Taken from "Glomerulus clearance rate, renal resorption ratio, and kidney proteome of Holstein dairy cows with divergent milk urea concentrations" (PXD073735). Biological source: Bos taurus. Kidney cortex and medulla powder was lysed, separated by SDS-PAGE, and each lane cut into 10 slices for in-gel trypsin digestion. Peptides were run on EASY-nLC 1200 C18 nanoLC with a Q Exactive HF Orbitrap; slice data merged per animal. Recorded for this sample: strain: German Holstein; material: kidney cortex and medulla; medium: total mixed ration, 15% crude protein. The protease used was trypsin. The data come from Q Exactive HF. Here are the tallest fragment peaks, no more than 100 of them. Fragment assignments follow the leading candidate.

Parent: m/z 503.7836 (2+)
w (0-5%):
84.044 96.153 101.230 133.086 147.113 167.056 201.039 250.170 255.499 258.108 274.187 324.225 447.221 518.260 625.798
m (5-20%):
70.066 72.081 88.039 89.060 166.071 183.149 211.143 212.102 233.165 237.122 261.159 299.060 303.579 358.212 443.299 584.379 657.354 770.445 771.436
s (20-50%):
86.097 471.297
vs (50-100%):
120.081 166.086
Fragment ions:
* 166.086 = y1 +F
* 237.122 = y2 +A
* 211.143 = b2 +LP
* 324.225 = b3 +I
* 471.297 = b4 +F
* 584.379 = b5 +I
* 770.445 = b7 +AD
* 518.260 = y5-H2O
* 183.149 = a2
* 443.299 = a4
* 233.165 = internal-IF-CO
* 258.108 = internal-ADA
* 261.159 = internal-IF
* 358.212 = internal-PIF
* 447.221 = internal-FIAD
* 657.354 = internal-PIFIAD
* 70.066 = immonium P
* 86.097 = immonium L/I
* 88.039 = immonium D
* 120.081 = immonium F
Candidates, best first:
  LPIFIADAF: 0.99
Chemical formula: C51H75N9O12
Precursor mass error: -0.9 ppm
Share of listed intensity explained: 82%
Protein: Phenazine biosynthesis-like domain-containing protein (PBLD, Q2HJF4)
Protein positions: 3-11
Species: Bos taurus
Neutral mass: 1005.553 Da
Termini: one end was not made by the enzyme
Order taken from the database: L1-P2, A6-D7